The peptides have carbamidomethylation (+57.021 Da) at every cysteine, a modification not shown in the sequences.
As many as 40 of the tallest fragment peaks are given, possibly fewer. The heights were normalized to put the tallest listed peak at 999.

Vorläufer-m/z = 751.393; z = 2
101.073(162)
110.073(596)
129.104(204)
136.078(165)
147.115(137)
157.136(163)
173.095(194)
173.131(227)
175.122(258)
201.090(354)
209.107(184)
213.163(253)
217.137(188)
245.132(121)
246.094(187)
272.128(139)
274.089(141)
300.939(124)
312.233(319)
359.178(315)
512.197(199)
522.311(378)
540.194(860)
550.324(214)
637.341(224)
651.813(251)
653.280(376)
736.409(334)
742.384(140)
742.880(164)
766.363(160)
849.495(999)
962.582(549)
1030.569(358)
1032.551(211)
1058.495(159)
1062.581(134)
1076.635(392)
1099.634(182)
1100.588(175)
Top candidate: [Formyl]-MNEHILVDYIAR
Conf.: leaning
Annotated peaks: y1 175.122 | y4 522.311 | y5 637.341 | y6 736.409 | y7 849.495 | y8 962.582 | y9 1099.634 | y9++ 550.324 | b2 274.089 | b4 540.194 | b5 653.280 | b6 766.363 | a2 246.094 | a4 512.197 | prec-H2O++ 742.384 | prec-NH3++ 742.880 | int. LV 213.163 | immonium H 110.073 | immonium Y 136.078

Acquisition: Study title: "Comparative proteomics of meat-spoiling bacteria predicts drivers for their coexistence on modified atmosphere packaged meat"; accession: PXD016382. Conditions of this sample: material: bacterial cells; medium: meat simulation medium; time: exponential growth phase. Proteolysis was carried out with trypsin. MS instrument: Q Exactive HF-X | fragmentation: HCD.